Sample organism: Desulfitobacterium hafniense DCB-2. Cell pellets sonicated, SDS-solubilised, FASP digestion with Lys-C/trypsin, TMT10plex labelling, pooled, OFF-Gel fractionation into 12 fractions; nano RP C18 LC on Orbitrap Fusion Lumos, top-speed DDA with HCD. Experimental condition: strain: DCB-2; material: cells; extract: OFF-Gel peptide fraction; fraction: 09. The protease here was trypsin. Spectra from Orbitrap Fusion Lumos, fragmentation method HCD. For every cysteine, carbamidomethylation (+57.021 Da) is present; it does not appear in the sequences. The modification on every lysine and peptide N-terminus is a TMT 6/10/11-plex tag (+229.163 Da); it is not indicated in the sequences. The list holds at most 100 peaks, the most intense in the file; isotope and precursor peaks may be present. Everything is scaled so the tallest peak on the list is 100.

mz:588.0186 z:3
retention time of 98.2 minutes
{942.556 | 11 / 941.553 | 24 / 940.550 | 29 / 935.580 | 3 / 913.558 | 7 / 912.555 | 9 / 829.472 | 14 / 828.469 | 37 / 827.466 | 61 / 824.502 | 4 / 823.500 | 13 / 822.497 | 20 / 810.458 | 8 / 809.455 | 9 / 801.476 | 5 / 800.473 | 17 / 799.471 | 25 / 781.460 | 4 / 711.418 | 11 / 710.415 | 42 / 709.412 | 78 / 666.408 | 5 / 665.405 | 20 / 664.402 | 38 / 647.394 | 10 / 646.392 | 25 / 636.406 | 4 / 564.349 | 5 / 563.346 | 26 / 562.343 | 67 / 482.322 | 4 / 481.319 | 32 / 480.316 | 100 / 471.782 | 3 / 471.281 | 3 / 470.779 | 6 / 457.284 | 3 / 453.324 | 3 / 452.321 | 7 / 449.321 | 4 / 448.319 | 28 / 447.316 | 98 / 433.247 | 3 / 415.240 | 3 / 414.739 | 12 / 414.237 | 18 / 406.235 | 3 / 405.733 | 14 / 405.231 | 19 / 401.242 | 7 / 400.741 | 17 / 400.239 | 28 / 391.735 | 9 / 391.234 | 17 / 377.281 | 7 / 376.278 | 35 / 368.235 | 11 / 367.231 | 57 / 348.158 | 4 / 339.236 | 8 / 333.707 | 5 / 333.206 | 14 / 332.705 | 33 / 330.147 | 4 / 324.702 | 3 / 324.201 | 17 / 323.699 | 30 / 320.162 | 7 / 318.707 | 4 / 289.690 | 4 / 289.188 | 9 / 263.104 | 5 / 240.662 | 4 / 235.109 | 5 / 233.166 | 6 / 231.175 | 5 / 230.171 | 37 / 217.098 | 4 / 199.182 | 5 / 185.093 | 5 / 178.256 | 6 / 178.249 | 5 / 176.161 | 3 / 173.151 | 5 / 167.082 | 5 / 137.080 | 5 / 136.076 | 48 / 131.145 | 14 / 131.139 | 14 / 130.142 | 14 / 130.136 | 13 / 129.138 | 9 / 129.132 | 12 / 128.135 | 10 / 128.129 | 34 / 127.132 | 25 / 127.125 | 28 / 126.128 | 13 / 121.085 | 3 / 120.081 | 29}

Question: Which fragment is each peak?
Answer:
376.28  y1
447.32  y2
562.34  y3
709.41  y4
822.50  y5
935.58  y6
367.23  b1
480.32  b2
240.66  b2++
289.19  b3++
664.40  b4
332.71  b4++
827.47  b5
414.24  b5++
940.55  b6
470.78  b6++
646.39  b4-H2O
323.70  b4-H2O++
809.46  b5-H2O
405.23  b5-H2O++
339.24  a1
452.32  a2
636.41  a4
799.47  a5
912.56  a6
167.08  int(PS-H2O)
185.09  int(PS)
235.11  int(FD-CO)
263.10  int(FD)
330.15  int(PSY-H2O)
348.16  int(PSY)
120.08  Imm-F
136.08  Imm-Y
230.17  cleaved tag
126.13  reporter
127.13  reporter
127.13  reporter
128.13  reporter
128.14  reporter
129.13  reporter
129.14  reporter
130.14  reporter
130.14  reporter
131.14  reporter
131.15  reporter
121.09  Imm-F isotope
137.08  Imm-Y isotope
231.18  cleaved tag isotope
289.69  b3++ isotope
324.20  b4-H2O++ isotope
324.70  b4-H2O++ 2nd isotope
333.21  b4++ isotope
333.71  b4++ 2nd isotope
368.24  b1 isotope
377.28  y1 isotope
405.73  b5-H2O++ isotope
406.24  b5-H2O++ 2nd isotope
414.74  b5++ isotope
415.24  b5++ 2nd isotope
448.32  y2 isotope
449.32  y2 2nd isotope
453.32  a2 isotope
471.28  b6++ isotope
471.78  b6++ 2nd isotope
481.32  b2 isotope
482.32  b2 2nd isotope
563.35  y3 isotope
564.35  y3 2nd isotope
647.39  b4-H2O isotope
665.41  b4 isotope
666.41  b4 2nd isotope
710.42  y4 isotope
711.42  y4 2nd isotope
800.47  a5 isotope
801.48  a5 2nd isotope
810.46  b5-H2O isotope
823.50  y5 isotope
824.50  y5 2nd isotope
828.47  b5 isotope
829.47  b5 2nd isotope
913.56  a6 isotope
941.55  b6 isotope
942.56  b6 2nd isotope

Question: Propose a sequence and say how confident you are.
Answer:
1. HLPSYLIFDAK | 99%

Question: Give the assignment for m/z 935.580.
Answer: The ion y6 accounts for m/z 935.580: the last 6 residues (LIFDAK), charge 1+.